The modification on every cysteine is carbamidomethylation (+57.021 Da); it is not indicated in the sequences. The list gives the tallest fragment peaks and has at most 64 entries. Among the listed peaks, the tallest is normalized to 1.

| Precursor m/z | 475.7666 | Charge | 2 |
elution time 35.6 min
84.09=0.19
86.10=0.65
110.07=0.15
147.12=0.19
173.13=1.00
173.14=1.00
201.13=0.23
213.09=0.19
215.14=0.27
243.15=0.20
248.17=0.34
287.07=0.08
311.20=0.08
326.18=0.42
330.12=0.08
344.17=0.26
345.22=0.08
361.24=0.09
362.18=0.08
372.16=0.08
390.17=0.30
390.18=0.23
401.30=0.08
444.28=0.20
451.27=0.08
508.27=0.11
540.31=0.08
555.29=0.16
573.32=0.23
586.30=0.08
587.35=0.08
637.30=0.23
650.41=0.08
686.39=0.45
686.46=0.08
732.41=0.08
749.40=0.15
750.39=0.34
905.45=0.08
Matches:
- SLLEM(ox)ITK | 0.99
Precursor error: +3.4 ppm
Matched intensity: 36%
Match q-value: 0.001
Residues whose order the peaks leave open: S1-L2, T7-K8
Peak assignments:
- a2, 173.13
- b2, 201.13
- y2, 248.17
- y3, 361.24
- int. LEM(ox), 390.17
- y4-64, 444.28
- y4, 508.27
- y5-64, 573.32
- y5, 637.30
- y6-18, 732.41
- y6, 750.39

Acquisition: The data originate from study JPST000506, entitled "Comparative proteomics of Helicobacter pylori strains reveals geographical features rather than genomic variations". Experimental condition: organism: Helicobacter pylori. The digestion used trypsin.